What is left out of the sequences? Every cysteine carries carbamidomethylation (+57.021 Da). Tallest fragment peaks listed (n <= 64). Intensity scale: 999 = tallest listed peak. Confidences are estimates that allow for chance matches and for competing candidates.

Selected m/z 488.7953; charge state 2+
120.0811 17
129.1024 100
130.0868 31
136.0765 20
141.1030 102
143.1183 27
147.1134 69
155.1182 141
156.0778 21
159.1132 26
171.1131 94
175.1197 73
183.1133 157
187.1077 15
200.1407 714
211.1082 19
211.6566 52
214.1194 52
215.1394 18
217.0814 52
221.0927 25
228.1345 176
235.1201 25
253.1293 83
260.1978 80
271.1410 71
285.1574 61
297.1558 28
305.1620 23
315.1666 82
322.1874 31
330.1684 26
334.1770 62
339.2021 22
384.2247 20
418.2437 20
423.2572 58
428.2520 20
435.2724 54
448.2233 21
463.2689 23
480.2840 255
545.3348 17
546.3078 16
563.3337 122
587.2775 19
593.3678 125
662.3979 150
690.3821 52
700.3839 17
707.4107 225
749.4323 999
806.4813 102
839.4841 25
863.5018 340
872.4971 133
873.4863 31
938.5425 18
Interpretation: LGVNIGYLK
Confidence: secure
PTMs: none
Elemental formula: C46H77N11O12
Monoisotopic mass: 975.5753 Da
Precursor error: +0.7 ppm
Intensity explained: 33%
Cleavages seen: 8 of 8
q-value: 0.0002
Source protein: DUF1134 domain-containing protein (BruAb1_1583, Q57BS6)
Protein positions: 180-188
Species: Brucella abortus
Observed mass: 975.576 Da
Order not fixed by the main ion series: none
Assignments:
120.0811 17 ?
129.1024 100 y1-H2O
130.0868 31 y1-NH3
136.0765 20 Imm-Y
141.1030 102 ?
143.1183 27 a2
147.1134 69 y1
155.1182 141 ?
156.0778 21 ?
159.1132 26 ?
171.1131 94 b2
175.1197 73 ?
183.1133 157 ?
187.1077 15 ?
200.1407 714 ?
211.1082 19 ?
211.6566 52 ?
214.1194 52 ?
215.1394 18 ?
217.0814 52 ?
221.0927 25 ?
228.1345 176 ?
235.1201 25 ?
253.1293 83 ?
260.1978 80 y2
271.1410 71 int(GVN)
285.1574 61 int(NIG)
297.1558 28 ?
305.1620 23 ?
315.1666 82 ?
322.1874 31 ?
330.1684 26 ?
334.1770 62 int(IGY)
339.2021 22 ?
384.2247 20 b4
418.2437 20 ?
423.2572 58 y3
428.2520 20 ?
435.2724 54 ?
448.2233 21 int(NIGY)
463.2689 23 ?
480.2840 255 y4
545.3348 17 ?
546.3078 16 ?
563.3337 122 ?
587.2775 19 ?
593.3678 125 y5
662.3979 150 ?
690.3821 52 y6-NH3
700.3839 17 ?
707.4107 225 y6
749.4323 999 ?
806.4813 102 y7
839.4841 25 ?
863.5018 340 y8
872.4971 133 ?
873.4863 31 ?
938.5425 18 ?
Another precursor seems to contribute: NISVQIFR (2+, m/z 488.78): 175.1197 y1, 228.1345 b2, 315.1666 b3, 322.1874 y2, 435.2724 y3, 563.3337 y4, 662.3979 y5, 749.4323 y6

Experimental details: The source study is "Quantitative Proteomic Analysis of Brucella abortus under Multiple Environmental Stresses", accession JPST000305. The sample analysed here came from Brucella abortus. Conditions of this sample: strain: 104-M; material: cells. Digestion was done with trypsin. The measurements were made on Q Exactive.